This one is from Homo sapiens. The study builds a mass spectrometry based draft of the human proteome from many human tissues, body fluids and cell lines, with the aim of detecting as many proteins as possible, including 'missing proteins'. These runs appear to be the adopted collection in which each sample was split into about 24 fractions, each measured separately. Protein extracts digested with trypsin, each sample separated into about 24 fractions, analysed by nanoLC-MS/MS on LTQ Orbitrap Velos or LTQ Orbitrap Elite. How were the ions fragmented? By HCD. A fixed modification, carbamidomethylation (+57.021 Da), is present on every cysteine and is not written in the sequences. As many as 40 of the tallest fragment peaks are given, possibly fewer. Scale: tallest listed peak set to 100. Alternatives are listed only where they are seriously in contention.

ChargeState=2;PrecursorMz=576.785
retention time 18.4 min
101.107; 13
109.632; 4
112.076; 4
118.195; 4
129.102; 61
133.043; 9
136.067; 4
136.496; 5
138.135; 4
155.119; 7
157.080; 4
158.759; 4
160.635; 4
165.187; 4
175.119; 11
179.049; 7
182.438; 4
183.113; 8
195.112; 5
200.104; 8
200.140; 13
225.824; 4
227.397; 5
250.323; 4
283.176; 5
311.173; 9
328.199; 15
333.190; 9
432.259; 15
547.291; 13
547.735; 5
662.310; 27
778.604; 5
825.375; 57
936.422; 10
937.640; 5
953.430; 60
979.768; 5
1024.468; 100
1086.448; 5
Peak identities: 175.119 [y1], 333.190 [y3], 432.259 [y4], 547.291 [y5], 662.310 [y6], 825.375 [y7], 953.430 [y8], 1024.468 [y9], 200.140 [b2], 328.199 [b3], 936.422 [y8-NH3], 183.113 [b2-NH3], 311.173 [b3-NH3], 101.107 [a1], 200.104 [int(AQ)]
First choice: KAQYDDVASR
Assignment confidence: 99%
PTMs: none | Explained intensity: 68% | Protein: Keratin, type II cuticular Hb5 (KRT85, P78386) | Taxon: Homo sapiens